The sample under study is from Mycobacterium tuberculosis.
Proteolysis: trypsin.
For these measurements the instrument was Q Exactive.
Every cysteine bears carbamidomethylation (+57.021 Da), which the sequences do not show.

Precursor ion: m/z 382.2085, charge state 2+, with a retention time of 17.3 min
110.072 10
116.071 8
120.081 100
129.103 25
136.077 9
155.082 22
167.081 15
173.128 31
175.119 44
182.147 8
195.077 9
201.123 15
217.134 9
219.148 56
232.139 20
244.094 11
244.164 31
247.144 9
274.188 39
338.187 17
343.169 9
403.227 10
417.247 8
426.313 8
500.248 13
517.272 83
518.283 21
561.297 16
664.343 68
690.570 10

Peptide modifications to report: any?
No reportable modification.

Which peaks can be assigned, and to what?
ion	m/z
y1 +R	175.119
y2 +G	232.139
y6	664.343
b2 +VT	201.123
a2	173.128
Imm-F	120.081

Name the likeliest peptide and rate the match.
VTFPSGR [90%]

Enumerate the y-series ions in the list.
y1, y2 and y6.

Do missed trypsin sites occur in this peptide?
No.

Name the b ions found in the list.
b2.